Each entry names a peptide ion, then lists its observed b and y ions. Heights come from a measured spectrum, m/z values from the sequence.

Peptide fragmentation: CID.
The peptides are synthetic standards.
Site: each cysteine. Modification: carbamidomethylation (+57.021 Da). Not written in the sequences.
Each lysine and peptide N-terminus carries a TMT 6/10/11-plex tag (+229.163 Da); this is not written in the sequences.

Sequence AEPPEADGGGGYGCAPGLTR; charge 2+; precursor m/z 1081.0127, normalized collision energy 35
301.207: 2% [b1]
430.250: 61% [b2]
526.253: 3% [y10++]
527.303: 4% [b3]
543.325: 15% [y5]
614.362: 4% [y6]
753.398: 15% [b5]
774.393: 2% [y7]
817.865: 3% [y17++]
824.435: 4% [b6]
831.414: 5% [y8]
866.391: 59% [y18++]
939.462: 69% [b7]
994.477: 3% [y9]
996.484: 3% [b8]
1051.499: 3% [y10]
1053.505: 4% [b9]
1108.520: 4% [y11]
1110.526: 2% [b10]
1165.542: 3% [y12]
1167.548: 2% [b11]
1222.563: 100% [y13]
1330.611: 4% [b12]
1337.590: 8% [y14]
1387.633: 1% [b13]
1408.627: 16% [y15]
1537.670: 2% [y16]
1547.663: 3% [b14]
1618.701: 9% [b15]
1634.723: 6% [y17]
1715.753: 2% [b16]
1731.776: 59% [y18]
1860.818: 4% [y19]
1986.906: 3% [b19]

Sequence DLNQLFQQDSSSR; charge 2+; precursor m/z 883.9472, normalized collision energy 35
262.151: 2% [y2]
345.197: 37% [b1]
349.183: 3% [y3]
404.183: 1% [y7++]
436.215: 96% [y4]
458.281: 17% [b2]
477.717: 1% [y8++]
534.259: 5% [y9++]
551.242: 12% [y5]
572.324: 22% [b3]
679.301: 18% [y6]
700.383: 63% [b4]
807.359: 26% [y7]
813.467: 71% [b5]
954.428: 60% [y8]
960.535: 53% [b6]
1067.512: 28% [y9]
1088.594: 31% [b7]
1195.570: 14% [y10]
1216.652: 18% [b8]
1309.613: 31% [y11]
1331.679: 100% [b9]
1418.711: 6% [b10]
1422.697: 37% [y12]
1505.743: 1% [b11]
1592.775: 10% [b12]

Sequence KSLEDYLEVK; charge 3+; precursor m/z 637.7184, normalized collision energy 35
294.218: 1% [b1++]
337.734: 2% [b2++]
376.276: 10% [y1]
394.276: 4% [b3++]
458.797: 9% [b4++]
475.344: 17% [y2]
516.310: 100% [b5++]
587.428: 2% [b1]
597.842: 22% [b6++]
604.387: 18% [y3]
654.384: 13% [b7++]
717.471: 9% [y4]
718.906: 24% [b8++]
768.440: 9% [b9++]
880.534: 24% [y5]
995.561: 3% [y6]
1031.614: 2% [b5]
1124.604: 1% [y7]
1194.677: 1% [b6]

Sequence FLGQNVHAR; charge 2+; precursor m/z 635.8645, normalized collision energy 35
246.156: 9% [y2]
377.239: 76% [b1]
383.215: 15% [y3]
447.749: 3% [y8++]
482.283: 13% [y4]
490.323: 53% [b2]
513.290: 79% [b7++]
547.344: 18% [b3]
548.809: 44% [b8++]
596.326: 19% [y5]
675.403: 16% [b4]
724.385: 11% [y6]
781.406: 92% [y7]
789.446: 47% [b5]
888.514: 89% [b6]
894.490: 100% [y8]
1025.573: 32% [b7]
1096.610: 40% [b8]

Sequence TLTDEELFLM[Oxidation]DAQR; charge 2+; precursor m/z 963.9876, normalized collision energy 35
374.215: 38% [y3]
444.302: 12% [b2]
660.377: 100% [b4]
896.429: 12% [y7]
1009.514: 12% [y8]
1031.546: 25% [b7]
1178.614: 25% [b8]
1267.599: 50% [y10]
1291.698: 25% [b9]
1553.761: 25% [b11]

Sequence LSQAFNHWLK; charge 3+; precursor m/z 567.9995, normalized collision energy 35
338.223: 1% [y3++]
343.254: 2% [b1]
376.276: 37% [y1]
406.753: 17% [y4++]
463.774: 3% [y5++]
489.360: 100% [y2]
514.280: 49% [b7++]
537.308: 2% [y6++]
558.345: 6% [b3]
607.319: 36% [b8++]
629.382: 14% [b4]
663.861: 20% [b9++]
675.439: 65% [y3]
680.372: 3% [y9++]
776.450: 14% [b5]
812.498: 5% [y4]
890.493: 40% [b6]
926.541: 1% [y5]
1027.552: 7% [b7]

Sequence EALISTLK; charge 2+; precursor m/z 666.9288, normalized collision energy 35
359.213: 36% [b1]
376.276: 44% [y1]
430.250: 53% [b2]
489.360: 27% [y2]
543.334: 100% [b3]
590.407: 28% [y3]
656.418: 68% [b4]
677.440: 96% [y4]
743.450: 23% [b5]
790.524: 76% [y5]
844.498: 13% [b6]
903.608: 40% [y6]
957.582: 14% [b7]
974.645: 50% [y7]

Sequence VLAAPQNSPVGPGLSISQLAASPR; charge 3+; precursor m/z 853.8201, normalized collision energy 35
272.172: 17% [y2]
329.239: 8% [b1]
359.204: 58% [y3]
415.230: 8% [y8++]
430.241: 25% [y4]
501.278: 17% [y5]
513.360: 17% [b3]
584.397: 67% [b4]
600.341: 17% [y12++]
614.362: 8% [y6]
648.867: 42% [y13++]
677.378: 42% [y14++]
681.450: 17% [b5]
726.912: 8% [y15++]
742.421: 33% [y7]
775.438: 58% [y16++]
809.508: 42% [b6]
829.453: 67% [y8]
875.976: 8% [y18++]
923.551: 17% [b7]
940.005: 17% [y19++]
942.537: 33% [y9]
988.532: 33% [y20++]
1010.583: 67% [b8]
1024.050: 8% [y21++]
1029.569: 100% [y10]
1107.636: 8% [b9]
1142.653: 8% [y11]
1206.704: 58% [b10]
1263.726: 33% [b11]
1296.727: 8% [y13]
1353.749: 17% [y14]
1549.870: 25% [y16]
1617.916: 17% [b15]

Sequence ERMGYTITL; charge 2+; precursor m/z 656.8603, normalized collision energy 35
233.150: 16% [y2]
352.192: 3% [b4++]
359.213: 8% [b1]
433.723: 8% [b5++]
484.247: 67% [b6++]
515.314: 6% [b2]
540.789: 88% [b7++]
591.313: 100% [b8++]
610.345: 1% [y5]
646.354: 2% [b3]
703.376: 3% [b4]
866.439: 9% [b5]
954.508: 11% [y8]
967.487: 23% [b6]
1080.571: 34% [b7]
1181.619: 4% [b8]

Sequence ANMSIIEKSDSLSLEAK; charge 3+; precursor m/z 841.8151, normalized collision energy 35
301.207: 3% [b1]
376.276: 8% [y1]
415.250: 4% [b2]
447.313: 17% [y2]
546.291: 4% [b3]
576.355: 11% [y3]
633.323: 5% [b4]
673.399: 11% [b8++]
689.440: 7% [y4]
716.915: 7% [b9++]
746.407: 7% [b5]
768.456: 23% [y10++]
774.429: 100% [b10++]
776.472: 16% [y5]
817.945: 12% [b11++]
832.977: 7% [y11++]
859.491: 4% [b6]
874.487: 13% [b12++]
889.556: 14% [y6]
918.003: 13% [b13++]
946.061: 3% [y13++]
974.545: 7% [b14++]
976.588: 38% [y7]
988.534: 9% [b7]
989.577: 14% [y14++]
1039.066: 26% [b15++]
1055.098: 6% [y15++]
1074.585: 12% [b16++]
1091.615: 5% [y8]
1112.119: 11% [y16++]
1178.647: 6% [y9]
1547.850: 1% [b10]